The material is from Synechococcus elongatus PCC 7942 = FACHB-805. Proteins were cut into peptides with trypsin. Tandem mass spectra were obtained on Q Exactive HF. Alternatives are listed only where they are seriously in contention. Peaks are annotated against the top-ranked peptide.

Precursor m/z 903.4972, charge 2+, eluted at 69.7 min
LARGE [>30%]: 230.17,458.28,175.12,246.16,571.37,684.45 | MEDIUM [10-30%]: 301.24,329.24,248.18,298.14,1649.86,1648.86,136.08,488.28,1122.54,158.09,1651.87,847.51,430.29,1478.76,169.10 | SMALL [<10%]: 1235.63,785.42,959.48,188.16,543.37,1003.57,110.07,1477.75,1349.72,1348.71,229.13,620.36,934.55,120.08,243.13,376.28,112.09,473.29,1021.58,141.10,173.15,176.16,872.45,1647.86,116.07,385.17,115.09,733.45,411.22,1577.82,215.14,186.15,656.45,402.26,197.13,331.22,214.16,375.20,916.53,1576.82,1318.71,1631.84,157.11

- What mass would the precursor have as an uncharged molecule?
  1804.980 Da, calculated as (m/z − 1.00728) × 2.

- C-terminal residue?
  Arginine, i.e. R.

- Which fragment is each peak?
  175.12  y1 +R
246.16  y2 +A
375.20  y3 +E
488.28  y4 +I
785.42  y7 +PAE
872.45  y8 +S
959.48  y9 +S
1122.54  y10 +Y
1235.63  y11 +L
1348.71  y12 +L
1477.75  y13 +E
329.24  b1 +(tmt)-V
458.28  b2 +E
571.37  b3 +L
684.45  b4 +L
847.51  b5 +Y
934.55  b6 +S
1021.58  b7 +S
1318.71  b10 +PAE
157.11  y1-H2O
158.09  y1-NH3
229.13  y2-NH3
916.53  b6-H2O
1003.57  b7-H2O
301.24  a1
430.29  a2
543.37  a3
656.45  a4
141.10  int PA-CO
169.10  int PA
215.14  int EL-CO
243.13  int EL
298.14  int PAE
385.17  int SPAE
411.22  int PAEI
112.09  Imm-R-NH3
136.08  Imm-Y
230.17  tag ion
1349.72  y12 13C
1478.76  y13 13C

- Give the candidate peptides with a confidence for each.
  (tmt)-VELLYSSPAEIEAR, probability 0.99

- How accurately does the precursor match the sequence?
  Calculated m/z 903.4960 implies an error of +1.4 ppm.

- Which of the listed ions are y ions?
  y1, y2, y3, y4, y7, y8, y9, y10, y11, y12 and y13.

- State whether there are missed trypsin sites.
  Missed cleavages: none.

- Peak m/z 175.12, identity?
  That's y1 at m/z 175.12, in other words the last residue (R), charge 1+.